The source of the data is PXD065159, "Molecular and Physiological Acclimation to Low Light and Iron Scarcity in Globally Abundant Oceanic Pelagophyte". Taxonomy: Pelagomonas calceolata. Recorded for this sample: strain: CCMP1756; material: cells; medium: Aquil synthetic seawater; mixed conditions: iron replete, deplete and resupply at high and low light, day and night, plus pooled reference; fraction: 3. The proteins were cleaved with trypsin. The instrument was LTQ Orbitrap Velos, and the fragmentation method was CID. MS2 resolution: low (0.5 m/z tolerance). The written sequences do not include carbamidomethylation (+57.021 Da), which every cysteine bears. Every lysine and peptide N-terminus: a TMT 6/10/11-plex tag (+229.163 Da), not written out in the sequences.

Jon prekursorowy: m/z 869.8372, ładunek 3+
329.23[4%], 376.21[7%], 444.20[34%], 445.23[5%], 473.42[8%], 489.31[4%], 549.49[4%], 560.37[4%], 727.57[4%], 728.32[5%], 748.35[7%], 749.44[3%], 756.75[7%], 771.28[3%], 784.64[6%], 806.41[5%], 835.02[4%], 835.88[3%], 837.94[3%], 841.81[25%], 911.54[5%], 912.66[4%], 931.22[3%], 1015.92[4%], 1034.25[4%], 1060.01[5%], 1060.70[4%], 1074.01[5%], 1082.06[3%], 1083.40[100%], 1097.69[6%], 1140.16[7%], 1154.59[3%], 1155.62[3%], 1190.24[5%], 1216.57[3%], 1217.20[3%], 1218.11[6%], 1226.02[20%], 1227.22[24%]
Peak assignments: b1 at 329.23 | y1 at 376.21 | b2 at 444.20 | b2 13C at 445.23 | y2 at 489.31 | y3 at 560.37 | b9 2+ at 727.57 | a5 at 728.32 | y5 at 748.35 | y5 13C at 749.44 | b10 2+ at 784.64 | y6 at 911.54 | y14 2+ at 1034.25 | b15 2+ at 1060.01 | y16 2+ at 1140.16 | y8 at 1154.59
Best match: VDPSQQLVKNEYSTALK [99%]
Elemental formula: C108[13C]12H198N25[15N]3O35 | Theoretical neutral mass: 2606.4888 Da | Explained intensity: 30% | Cleavages seen: 10 of 16 | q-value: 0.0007